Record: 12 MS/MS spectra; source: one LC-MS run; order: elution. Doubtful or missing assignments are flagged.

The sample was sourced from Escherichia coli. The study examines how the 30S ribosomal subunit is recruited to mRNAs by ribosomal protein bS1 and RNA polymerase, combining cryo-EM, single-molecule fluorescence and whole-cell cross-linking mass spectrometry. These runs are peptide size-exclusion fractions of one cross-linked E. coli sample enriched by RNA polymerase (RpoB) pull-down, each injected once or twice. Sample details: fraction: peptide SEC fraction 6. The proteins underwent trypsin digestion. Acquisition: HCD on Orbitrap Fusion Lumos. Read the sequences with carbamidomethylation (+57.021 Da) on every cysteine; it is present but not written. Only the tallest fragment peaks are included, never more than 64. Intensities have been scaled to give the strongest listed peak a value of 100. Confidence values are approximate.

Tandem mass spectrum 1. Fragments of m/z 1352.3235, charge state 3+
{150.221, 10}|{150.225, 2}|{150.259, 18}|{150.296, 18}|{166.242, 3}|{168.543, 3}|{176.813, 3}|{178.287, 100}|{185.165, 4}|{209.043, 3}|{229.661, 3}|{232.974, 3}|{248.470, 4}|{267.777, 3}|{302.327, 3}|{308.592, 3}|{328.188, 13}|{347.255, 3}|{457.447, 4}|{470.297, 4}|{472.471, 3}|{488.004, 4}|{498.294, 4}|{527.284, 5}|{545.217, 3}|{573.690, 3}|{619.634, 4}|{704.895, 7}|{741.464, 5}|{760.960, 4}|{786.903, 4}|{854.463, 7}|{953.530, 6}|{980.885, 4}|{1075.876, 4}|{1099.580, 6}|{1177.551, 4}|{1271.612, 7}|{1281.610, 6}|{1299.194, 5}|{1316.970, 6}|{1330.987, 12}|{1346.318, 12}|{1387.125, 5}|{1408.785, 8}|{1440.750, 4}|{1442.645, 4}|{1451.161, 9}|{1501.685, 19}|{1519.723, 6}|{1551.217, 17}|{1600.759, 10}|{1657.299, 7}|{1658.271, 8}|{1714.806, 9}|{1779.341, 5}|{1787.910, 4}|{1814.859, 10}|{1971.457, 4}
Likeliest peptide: LVDVAQDLVVTEDDCGTHEGIM[Oxidation]MTPVIEGGDVKEPLR as its M+1 isotope
P(correct): 0.90
Molecular formula: C171H281N45O62S3 | Residues whose order the peaks leave open: L1-D3, V4-A5, E12-D14, C15-I21, M22-T24, P25-I27, E28-D31, V32-R37
Interpreted peaks: 185.17 [a2] | 328.19 [b3] | 470.30 [a5] | 498.29 [b5] | 704.90 [y13++] | 741.46 [y6] | 854.46 [b8] | 953.53 [b9] | 1099.58 [y10] | 1271.61 [y23++] | 1346.32 [p-NH3+++] | 1408.79 [y13] | 1442.65 [y26-NH3++] | 1451.16 [y26++] | 1501.69 [y27++] | 1551.22 [y28++] | 1600.76 [y29++] | 1657.30 [y30++] | 1714.81 [y31++] | 1787.91 [y16]

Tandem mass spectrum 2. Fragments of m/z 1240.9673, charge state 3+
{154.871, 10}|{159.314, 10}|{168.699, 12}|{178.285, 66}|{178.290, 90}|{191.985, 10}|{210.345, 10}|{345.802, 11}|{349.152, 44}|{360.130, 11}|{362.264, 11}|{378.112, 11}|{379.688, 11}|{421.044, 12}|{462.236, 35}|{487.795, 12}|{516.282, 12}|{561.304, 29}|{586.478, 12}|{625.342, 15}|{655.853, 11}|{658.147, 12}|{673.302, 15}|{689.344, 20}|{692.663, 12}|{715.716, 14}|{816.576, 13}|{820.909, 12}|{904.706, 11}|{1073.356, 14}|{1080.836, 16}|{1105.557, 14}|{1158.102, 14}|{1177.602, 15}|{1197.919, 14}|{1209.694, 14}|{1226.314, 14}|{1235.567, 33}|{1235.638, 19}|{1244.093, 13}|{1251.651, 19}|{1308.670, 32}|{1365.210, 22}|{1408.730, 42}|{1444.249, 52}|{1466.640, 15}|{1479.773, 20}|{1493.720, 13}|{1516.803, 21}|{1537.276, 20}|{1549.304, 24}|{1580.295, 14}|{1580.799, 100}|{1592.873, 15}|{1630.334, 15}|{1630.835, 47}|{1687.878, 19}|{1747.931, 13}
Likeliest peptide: GYQLVSDAASLNSVTEAN[Deamidated]QQKPLLGLFADGNM[Oxidation]PVR
P(correct): 0.10
Competing matches: GYQLVSDAASLN[Deamidated]SVTEANQQKPLLGLFADGNM[Oxidation]PVR (0.10); GYQLVSDAASLNSVTEANQQKPLLGLFADGN[Deamidated]M[Oxidation]PVR (0.10); other (0.70)
These differ only in where the modification sits.
Interpreted peaks, taking the likeliest candidate: 349.15 [b3] | 462.24 [b4] | 561.30 [b5] | 689.34 [y6] | 1105.56 [b11] | 1251.65 [y23++] | 1308.67 [y24++] | 1365.21 [y25++] | 1408.73 [y26++] | 1444.25 [y27++] | 1479.77 [y28++] | 1537.28 [y29++] | 1580.80 [y30++] | 1630.33 [y31++] | 1630.84 [y31++ isotope]

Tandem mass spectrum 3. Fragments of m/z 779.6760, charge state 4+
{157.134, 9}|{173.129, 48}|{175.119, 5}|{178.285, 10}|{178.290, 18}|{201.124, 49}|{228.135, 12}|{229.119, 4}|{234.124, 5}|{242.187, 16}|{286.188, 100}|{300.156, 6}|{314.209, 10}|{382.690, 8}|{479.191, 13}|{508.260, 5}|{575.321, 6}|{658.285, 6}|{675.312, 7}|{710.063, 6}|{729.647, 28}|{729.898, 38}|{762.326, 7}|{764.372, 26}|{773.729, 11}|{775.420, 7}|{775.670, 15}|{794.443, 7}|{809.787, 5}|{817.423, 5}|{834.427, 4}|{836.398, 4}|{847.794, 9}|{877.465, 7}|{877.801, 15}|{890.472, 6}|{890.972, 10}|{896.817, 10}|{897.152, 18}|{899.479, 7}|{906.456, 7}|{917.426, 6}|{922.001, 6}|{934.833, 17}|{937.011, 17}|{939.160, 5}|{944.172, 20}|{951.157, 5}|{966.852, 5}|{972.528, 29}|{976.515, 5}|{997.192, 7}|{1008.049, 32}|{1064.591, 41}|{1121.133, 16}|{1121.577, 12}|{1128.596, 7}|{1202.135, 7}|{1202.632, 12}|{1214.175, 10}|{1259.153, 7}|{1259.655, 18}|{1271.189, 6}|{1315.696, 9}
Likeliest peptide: unassigned

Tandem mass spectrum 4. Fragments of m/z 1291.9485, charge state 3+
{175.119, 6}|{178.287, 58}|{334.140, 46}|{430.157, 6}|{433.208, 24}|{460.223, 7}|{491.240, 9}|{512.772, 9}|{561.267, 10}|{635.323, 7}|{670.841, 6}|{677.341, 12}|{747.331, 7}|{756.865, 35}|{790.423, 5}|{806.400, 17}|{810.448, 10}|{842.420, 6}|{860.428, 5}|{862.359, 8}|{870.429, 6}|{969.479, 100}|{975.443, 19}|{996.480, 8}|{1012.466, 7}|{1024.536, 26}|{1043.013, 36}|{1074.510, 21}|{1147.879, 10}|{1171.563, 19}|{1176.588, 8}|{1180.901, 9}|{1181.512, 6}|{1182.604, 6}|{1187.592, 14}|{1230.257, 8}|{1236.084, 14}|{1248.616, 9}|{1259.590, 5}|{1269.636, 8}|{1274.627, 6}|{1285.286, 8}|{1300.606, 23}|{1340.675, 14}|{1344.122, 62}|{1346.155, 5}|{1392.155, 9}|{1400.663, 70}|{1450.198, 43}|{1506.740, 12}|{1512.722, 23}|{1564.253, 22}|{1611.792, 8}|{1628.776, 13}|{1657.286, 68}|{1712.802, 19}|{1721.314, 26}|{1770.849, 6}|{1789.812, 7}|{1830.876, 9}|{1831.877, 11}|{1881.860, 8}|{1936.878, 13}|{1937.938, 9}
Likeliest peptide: DAFVQGEDIVLSEENE[Methyl]FPTQVGDASGTPHLSVGCVR
P(correct): 0.85
Competing matches: other (0.15)
Molecular formula: C166H257N45O60S | Residues whose order the peaks leave open: D1-F3, N15-E16, P18-T19, G22-D23, G26-T27, P28-H29, S31-V32, G33-V35
Interpreted peaks: 175.12 [y1] | 334.14 [b3] | 430.16 [int(QGED)] | 433.21 [b4] | 491.24 [y4] | 512.77 [y9++] | 561.27 [b5] | 635.32 [y12++] | 670.84 [y13++] | 677.34 [y6] | 747.33 [b7] | 756.87 [y15++] | 790.42 [y7] | 806.40 [y16++] | 862.36 [b8] | 870.43 [y17++] | 969.48 [y19++] | 975.44 [b9] | 1024.54 [y9] | 1043.01 [y20++] | 1074.51 [b10] | 1171.56 [y22++] | 1180.90 [y33+++] | 1182.60 [y11] | 1187.59 [b11] | 1236.08 [y23++] | 1269.64 [y12] | 1274.63 [b12] | 1300.61 [y24++] | 1340.68 [y13] | 1344.12 [y25++] | 1392.16 [y26-NH3++] | 1400.66 [y26++] | 1450.20 [y27++] | 1506.74 [y28++] | 1512.72 [y15] | 1564.25 [y29++] | 1611.79 [y16] | 1628.78 [y30++] | 1657.29 [y31++] | 1712.80 [y32-NH3++] | 1721.31 [y32++] | 1770.85 [y33++] | 1789.81 [b16] | 1936.88 [b17] | 1937.94 [y19]

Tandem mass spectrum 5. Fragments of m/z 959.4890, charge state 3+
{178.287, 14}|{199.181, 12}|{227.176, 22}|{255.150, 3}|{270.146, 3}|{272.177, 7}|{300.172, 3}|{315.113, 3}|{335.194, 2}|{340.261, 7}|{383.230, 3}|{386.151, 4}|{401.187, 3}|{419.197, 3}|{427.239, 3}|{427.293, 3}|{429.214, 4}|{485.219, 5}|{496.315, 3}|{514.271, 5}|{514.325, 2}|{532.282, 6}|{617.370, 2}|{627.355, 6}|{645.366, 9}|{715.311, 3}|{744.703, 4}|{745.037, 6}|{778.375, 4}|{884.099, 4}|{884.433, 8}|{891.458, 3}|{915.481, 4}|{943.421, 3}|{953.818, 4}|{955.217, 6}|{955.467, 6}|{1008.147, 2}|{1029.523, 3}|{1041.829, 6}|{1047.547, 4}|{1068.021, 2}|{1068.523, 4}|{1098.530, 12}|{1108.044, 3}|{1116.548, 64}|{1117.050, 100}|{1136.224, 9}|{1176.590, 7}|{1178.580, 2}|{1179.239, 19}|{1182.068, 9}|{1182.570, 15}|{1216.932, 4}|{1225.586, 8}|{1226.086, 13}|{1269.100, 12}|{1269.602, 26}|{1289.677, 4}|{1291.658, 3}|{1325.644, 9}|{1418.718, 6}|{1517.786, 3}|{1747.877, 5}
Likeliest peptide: not identified

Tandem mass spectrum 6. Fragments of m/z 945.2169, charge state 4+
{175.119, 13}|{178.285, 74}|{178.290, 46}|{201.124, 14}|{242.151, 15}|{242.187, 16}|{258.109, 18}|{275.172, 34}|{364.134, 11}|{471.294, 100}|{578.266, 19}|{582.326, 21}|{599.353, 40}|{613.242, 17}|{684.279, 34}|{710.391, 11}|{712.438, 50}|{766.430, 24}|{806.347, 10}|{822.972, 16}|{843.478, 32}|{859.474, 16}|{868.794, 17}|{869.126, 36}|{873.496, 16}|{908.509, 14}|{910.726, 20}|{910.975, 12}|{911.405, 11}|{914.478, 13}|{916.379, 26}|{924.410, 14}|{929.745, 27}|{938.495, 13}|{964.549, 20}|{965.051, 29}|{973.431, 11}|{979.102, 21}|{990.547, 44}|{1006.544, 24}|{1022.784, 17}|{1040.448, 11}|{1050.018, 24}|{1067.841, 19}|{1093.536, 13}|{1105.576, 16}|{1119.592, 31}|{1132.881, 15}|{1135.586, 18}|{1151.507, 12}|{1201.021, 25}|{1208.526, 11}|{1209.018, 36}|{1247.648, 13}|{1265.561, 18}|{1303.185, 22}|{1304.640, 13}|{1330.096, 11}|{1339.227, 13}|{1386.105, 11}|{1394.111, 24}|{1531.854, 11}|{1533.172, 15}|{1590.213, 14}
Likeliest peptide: VVQAETLEAAGHVLLLTSLPEDEYSAEQVADCYR as its M+1 isotope
P(correct): 0.90
Molecular formula: C164H258N42O58S | Residues whose order the peaks leave open: V1-L15, S18-L19, P20-A26, Q28-V29, D31-Y33
Interpreted peaks: 175.12 [y1] | 613.24 [y4] | 684.28 [y5] | 766.43 [b15++] | 822.97 [b16++] | 873.50 [b17++] | 911.41 [y7] | 916.38 [y15++] | 964.55 [b19-H2O++] | 965.05 [b19-H2O++ isotope] | 1040.45 [y8] | 1531.85 [b15]

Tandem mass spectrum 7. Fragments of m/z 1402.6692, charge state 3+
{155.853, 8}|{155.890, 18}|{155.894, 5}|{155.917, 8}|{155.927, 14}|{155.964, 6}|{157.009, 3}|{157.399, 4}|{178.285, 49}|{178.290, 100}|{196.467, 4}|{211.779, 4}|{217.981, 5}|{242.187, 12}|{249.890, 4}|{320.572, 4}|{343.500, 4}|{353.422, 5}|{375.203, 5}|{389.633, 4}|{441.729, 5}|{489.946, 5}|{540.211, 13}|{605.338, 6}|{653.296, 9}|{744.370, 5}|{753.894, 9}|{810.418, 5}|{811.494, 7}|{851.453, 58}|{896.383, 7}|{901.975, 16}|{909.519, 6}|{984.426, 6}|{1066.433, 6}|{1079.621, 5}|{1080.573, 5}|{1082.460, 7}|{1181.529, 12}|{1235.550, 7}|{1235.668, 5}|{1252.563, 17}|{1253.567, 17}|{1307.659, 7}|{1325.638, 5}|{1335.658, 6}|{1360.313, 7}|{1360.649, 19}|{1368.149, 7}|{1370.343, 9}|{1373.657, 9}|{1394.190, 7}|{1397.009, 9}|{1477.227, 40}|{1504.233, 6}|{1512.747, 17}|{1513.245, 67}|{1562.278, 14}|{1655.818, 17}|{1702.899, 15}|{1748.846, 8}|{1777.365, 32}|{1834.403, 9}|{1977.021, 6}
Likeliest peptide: YDNFIGGEWVAPADGEYYQN[Deamidated]LTPVTGQLLCEVASSGKR
P(correct): 0.30
Competing matches: YDNFIGGEWVAPADGEYYQNLTPVTGQLLCEVASSGKR as its M+1 isotope (0.20); YDNFIGGEWVAPADGEYYQ[Deamidated]NLTPVTGQLLCEVASSGKR (0.10); other (0.40)
Interpreted peaks, taking the likeliest candidate: 375.20 [int(NFI)] | 540.21 [b4] | 605.34 [y6] | 653.30 [b5] | 851.45 [y16++] | 896.38 [b8] | 901.98 [y17++] | 1082.46 [b9] | 1181.53 [b10] | 1235.55 [b11-NH3] | 1252.56 [b11] | 1253.57 [b11 isotope] | 1307.66 [y23++] | 1397.01 [p-NH3+++] | 1504.23 [y28-H2O++] | 1513.25 [y28++] | 1655.82 [y30++] | 1748.85 [y32++] | 1777.37 [y33++]

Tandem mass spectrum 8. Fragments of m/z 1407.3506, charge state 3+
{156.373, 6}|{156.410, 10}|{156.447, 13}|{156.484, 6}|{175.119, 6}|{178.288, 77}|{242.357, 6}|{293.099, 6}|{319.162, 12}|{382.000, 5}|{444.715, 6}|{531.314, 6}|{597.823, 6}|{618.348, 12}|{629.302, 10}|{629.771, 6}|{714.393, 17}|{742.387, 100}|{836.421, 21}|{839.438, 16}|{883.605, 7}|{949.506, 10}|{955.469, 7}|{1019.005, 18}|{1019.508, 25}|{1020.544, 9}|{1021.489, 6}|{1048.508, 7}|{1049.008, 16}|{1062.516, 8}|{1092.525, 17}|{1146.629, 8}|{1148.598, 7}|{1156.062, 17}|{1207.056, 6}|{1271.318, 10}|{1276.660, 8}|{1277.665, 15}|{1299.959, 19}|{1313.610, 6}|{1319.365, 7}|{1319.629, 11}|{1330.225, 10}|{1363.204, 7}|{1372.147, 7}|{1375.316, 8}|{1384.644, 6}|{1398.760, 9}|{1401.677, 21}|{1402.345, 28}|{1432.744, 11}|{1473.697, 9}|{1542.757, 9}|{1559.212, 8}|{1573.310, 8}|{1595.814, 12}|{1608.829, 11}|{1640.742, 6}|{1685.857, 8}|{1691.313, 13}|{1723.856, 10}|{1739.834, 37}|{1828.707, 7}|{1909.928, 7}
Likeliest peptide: RGETGQLPPPIQNMDQFWSPSEQYGVQQALSMSLVGDK as its M+1 isotope
P(correct): 0.85
Competing matches: other (0.15)
Molecular formula: C184H284N50O60S2 | Residues whose order the peaks leave open: R1-Q6, P9-I11, Q12-F17, P20-Q23, G25-V26, S31-M32, L34-V35, G36-K38
Interpreted peaks: 319.16 [y3] | 531.31 [y5] | 618.35 [y6] | 629.30 [b6] | 714.39 [a7] | 742.39 [b7] | 836.42 [y8] | 839.44 [b8] | 949.51 [y9] | 955.47 [b17++] | 1019.01 [y19++] | 1019.51 [y19++ isotope] | 1020.54 [y10] | 1048.51 [b18++] | 1049.01 [b18++ isotope] | 1062.52 [y20++] | 1146.63 [b11] | 1148.60 [y11] | 1276.66 [y12] | 1277.67 [y12 isotope] | 1432.74 [y14] | 1595.81 [y15] | 1909.93 [b17]

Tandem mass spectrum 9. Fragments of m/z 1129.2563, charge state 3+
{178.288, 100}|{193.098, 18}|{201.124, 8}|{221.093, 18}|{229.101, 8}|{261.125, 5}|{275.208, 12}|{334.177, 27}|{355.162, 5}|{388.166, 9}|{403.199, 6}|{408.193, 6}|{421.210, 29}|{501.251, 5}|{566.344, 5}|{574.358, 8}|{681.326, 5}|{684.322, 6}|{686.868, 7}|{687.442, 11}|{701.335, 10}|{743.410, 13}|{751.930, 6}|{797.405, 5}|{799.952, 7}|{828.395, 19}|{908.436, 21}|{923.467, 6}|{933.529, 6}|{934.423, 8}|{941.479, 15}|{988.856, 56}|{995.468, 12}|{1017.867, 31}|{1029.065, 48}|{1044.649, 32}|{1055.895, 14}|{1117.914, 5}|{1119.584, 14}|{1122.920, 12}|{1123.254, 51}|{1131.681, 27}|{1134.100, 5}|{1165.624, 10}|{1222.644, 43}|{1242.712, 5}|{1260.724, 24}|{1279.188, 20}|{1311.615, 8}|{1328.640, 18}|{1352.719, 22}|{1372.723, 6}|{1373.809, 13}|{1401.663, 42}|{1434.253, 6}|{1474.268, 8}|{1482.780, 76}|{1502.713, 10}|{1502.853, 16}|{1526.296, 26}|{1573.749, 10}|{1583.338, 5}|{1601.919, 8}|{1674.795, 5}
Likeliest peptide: QAIEQLAEHVPGVLLLTATPEQLGMESHFAR
P(correct): 0.90
Molecular formula: C150H241N41O46S | Peptide ends: one end was not made by the enzyme | Residues whose order the peaks leave open: Q1-V10, P11-V13, P20-L23, G24-R31
Interpreted peaks: 686.87 [b13++] | 701.34 [y12++] | 743.41 [b14++] | 799.95 [b15++] | 933.53 [b18-H2O++] | 934.42 [y8] | 1119.58 [b10] | 1123.25 [p-H2O+++] | 1134.10 [y21++] | 1372.72 [b13] | 1401.66 [y12] | 1502.71 [y13] | 1573.75 [y14] | 1674.80 [y15]

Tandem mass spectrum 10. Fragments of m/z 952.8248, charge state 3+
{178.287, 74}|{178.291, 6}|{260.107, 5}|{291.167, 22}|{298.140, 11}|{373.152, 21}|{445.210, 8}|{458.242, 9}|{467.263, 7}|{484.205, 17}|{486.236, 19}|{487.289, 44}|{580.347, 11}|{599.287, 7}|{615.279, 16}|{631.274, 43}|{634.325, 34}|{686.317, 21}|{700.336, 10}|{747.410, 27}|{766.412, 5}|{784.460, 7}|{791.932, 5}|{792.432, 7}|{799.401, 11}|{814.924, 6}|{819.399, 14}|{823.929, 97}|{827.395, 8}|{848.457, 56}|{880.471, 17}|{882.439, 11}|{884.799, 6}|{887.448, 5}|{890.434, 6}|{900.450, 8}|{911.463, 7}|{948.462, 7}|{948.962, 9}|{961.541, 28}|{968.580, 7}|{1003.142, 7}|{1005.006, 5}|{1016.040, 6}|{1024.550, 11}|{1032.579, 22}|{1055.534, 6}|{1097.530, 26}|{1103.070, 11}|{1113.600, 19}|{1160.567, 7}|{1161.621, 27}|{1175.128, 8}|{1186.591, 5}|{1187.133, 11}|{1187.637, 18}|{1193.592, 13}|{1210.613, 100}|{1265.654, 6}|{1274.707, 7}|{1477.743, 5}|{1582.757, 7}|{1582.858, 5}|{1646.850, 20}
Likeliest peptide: GEPAEFPVNGVIPGW[Dioxidation]IEALTLM[Oxidation]PVGSK
P(correct): 0.85
Competing matches: other (0.15)
Molecular formula: C130H202N30O40S | Residues whose order the peaks leave open: G1-E5, P7-V8, N9-V11, P13-W15, P23-V24, G25-K27
Interpreted peaks: 291.17 [y3] | 298.14 [int(EPA)] | 373.15 [int(PGW[Dioxidation])] | 445.21 [int(PAEF)] | 458.24 [int(FPVN)] | 467.26 [int(PVNGV)] | 484.21 [b5] | 486.24 [int(IPGW[Dioxidation])] | 487.29 [y5] | 580.35 [int(PVNGVI)] | 615.28 [int(PGW[Dioxidation]IE)] | 631.27 [b6] | 634.33 [y6] | 686.32 [int(PGW[Dioxidation]IEA)] | 747.41 [y7] | 784.46 [y8-CH4SO] | 791.93 [y15-CH4SO++] | 792.43 [y15-CH4SO++ isotope] | 799.40 [a8] | 814.92 [y15-H2O++] | 823.93 [y15++] | 827.40 [b8] | 848.46 [y8] | 880.47 [y16++] | 961.54 [y9] | 968.58 [y10-CH4SO] | 1032.58 [y10] | 1097.53 [b11] | 1113.60 [y21++] | 1161.62 [y11] | 1187.13 [y22++] | 1187.64 [y22++ isotope] | 1193.59 [b12-NH3] | 1210.61 [b12] | 1274.71 [y12] | 1582.76 [b15] | 1582.86 [y15-CH4SO] | 1646.85 [y15]

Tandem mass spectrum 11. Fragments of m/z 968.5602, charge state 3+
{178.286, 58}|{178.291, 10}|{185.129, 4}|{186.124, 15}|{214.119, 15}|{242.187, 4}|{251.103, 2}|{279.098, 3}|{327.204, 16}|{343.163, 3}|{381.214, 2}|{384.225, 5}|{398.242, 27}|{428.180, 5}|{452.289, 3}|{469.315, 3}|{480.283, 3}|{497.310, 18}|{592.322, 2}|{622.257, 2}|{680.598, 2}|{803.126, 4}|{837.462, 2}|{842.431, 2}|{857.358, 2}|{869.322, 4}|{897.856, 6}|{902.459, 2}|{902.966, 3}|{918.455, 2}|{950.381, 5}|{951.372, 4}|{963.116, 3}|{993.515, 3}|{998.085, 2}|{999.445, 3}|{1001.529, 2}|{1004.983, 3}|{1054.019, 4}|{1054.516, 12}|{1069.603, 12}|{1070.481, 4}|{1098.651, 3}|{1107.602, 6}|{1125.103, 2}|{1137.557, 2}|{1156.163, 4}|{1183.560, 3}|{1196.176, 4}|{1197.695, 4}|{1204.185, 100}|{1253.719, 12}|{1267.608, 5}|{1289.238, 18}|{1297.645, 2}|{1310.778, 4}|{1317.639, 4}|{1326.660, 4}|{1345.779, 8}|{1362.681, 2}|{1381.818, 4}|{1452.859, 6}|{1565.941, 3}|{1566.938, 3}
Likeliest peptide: unknown

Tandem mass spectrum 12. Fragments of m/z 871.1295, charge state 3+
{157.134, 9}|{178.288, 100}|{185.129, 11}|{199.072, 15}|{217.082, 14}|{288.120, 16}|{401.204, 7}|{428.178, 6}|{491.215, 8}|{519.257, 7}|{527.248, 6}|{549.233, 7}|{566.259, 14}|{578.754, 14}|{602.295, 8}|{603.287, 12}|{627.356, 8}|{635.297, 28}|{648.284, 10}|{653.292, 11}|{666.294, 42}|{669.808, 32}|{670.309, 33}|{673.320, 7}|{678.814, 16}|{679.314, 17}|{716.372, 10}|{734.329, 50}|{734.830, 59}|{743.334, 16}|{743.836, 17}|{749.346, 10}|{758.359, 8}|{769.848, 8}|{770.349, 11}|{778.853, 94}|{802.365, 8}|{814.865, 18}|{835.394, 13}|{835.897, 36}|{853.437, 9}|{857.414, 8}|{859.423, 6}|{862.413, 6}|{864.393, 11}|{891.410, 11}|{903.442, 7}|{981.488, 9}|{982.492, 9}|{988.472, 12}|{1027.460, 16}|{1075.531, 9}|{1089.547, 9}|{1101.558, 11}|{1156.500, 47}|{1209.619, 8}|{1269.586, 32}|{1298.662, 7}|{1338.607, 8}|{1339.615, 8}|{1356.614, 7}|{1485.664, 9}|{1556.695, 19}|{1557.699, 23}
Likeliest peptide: AQILLGEFEPAEIVLEE[Methyl]LNENAR
P(correct): 0.35
Competing matches: other (0.65)
Interpreted peaks: 603.29 [y5] | 716.37 [y6] | 859.42 [y7] | 988.47 [y8] | 1101.56 [y9] | 1298.66 [b12]